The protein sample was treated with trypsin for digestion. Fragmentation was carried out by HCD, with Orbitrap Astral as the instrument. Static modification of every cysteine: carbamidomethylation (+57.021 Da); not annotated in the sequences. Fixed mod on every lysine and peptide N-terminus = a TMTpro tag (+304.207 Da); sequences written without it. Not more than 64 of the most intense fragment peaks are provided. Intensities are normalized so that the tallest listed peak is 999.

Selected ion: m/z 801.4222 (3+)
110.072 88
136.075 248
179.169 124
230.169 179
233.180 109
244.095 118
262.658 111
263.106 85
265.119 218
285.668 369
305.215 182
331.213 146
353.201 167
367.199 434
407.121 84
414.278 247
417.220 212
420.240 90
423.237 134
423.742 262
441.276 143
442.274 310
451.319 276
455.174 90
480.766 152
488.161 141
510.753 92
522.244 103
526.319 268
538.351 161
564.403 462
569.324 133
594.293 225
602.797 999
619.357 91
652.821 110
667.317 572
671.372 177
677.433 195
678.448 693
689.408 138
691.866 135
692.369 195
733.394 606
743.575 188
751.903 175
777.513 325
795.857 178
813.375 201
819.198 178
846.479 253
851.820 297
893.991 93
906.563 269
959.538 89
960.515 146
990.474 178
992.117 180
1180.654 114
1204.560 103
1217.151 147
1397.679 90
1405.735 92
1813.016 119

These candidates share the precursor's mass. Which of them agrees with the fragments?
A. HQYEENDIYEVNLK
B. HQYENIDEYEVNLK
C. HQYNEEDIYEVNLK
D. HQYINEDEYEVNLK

D, that is, HQYINEDEYEVNLK. Matched b and y ions by option: 11 for A, 12 for B, 11 for C and 16 for D.

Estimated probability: 99%
Assigned peaks:
* 110.072 = imm H
* 136.075 = imm Y
* 285.668 = b2++
* 305.215 = tag ion
* 331.213 = y3-NH3++
* 367.199 = b3++
* 414.278 = a1
* 423.742 = b4++
* 442.274 = b1
* 451.319 = y1
* 480.766 = b5++
* 488.161 = internal NEDE
* 526.319 = y6-H2O++
* 564.403 = y2
* 594.293 = b7-NH3++
* 602.797 = b7++
* 667.317 = b8++
* 678.448 = y3
* 733.394 = b3
* 777.513 = y4
* 813.375 = b10++
* 846.479 = b4
* 906.563 = y5
* 960.515 = b5
* 1180.654 = y7-H2O